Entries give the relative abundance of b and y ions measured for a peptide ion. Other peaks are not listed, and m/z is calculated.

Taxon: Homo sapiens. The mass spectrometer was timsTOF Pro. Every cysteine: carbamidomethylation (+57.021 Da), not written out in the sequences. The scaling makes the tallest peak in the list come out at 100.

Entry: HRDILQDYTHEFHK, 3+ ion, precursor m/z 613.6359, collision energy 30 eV
261.6428 83 b4^2
284.1717 35 y2
318.1848 47 b5^2
349.1745 59 y5^2
382.2141 32 b6^2
399.6983 77 y6^2
409.1942 50 b3
431.2401 9 y3
439.7276 42 b7^2
481.2299 49 y7^2
521.2593 47 b8^2
522.2783 26 b4
538.7434 60 y8^2
560.2827 44 y4
571.7831 66 b9^2
635.3624 32 b5
697.3416 37 y5
704.8339 100 b11^2
778.3680 24 b12^2
798.3893 40 y6
846.8975 95 b13^2
878.4479 50 b7
961.4526 39 y7
1076.4796 21 y8
1142.5590 19 b9

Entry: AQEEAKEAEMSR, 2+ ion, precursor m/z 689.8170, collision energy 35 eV
522.2341 12 y4
593.2712 100 y5
722.3138 12 y6
786.3629 58 b7
850.4088 55 y7
921.4459 62 y8
986.4425 26 b9
1050.4884 43 y9
1179.5310 26 y10
1204.5150 56 b11

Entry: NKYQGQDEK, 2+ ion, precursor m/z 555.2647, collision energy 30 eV
276.1554 24 y2
391.1823 17 y3
406.2085 49 b3
534.2671 36 b4
576.2624 41 y5
704.3210 37 y6
834.3741 9 b7
867.3843 100 y7

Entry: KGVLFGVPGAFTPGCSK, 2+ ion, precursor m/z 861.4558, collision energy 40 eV
285.1921 69 b3
394.1755 55 y3
398.2762 23 b4
451.1969 17 y4
545.3446 41 b5
548.2497 89 y5
602.3661 18 b6
649.2974 42 y6
701.4344 100 b7
796.3658 24 y7
798.4872 17 b8
867.4029 13 y8
926.5458 6 b10
1021.4772 49 y10
1073.6143 45 b11
1120.5455 18 y11
1174.6619 41 b12
1177.5670 11 y12
1271.7147 21 b13
1324.6354 6 y13
1437.7195 21 y14

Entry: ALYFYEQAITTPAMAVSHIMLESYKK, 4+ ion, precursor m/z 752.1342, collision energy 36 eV
348.1918 84 b3
495.2602 53 b4
525.3031 16 y4
618.3263 69 y10^2
654.3457 16 y5
658.3235 100 b5
767.4298 16 y6
787.3661 50 b6
804.4178 16 y14^2
852.9442 64 y15^2
898.4703 62 y7
903.4681 44 y16^2
915.4247 16 b7
953.9919 73 y17^2
986.4618 33 b8
1235.6453 33 y10

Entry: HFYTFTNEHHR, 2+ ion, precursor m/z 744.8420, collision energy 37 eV
285.1346 100 b2
312.1779 7 y2
448.1979 14 b3
449.2368 42 y3
549.2456 20 b4
578.2794 37 y4
692.3223 18 y5
696.3140 7 b5
793.3700 87 y6
797.3617 49 b6
911.4046 15 b7
940.4384 7 y7
1040.4473 14 b8
1041.4861 7 y8
1204.5494 18 y9
1351.6178 34 y10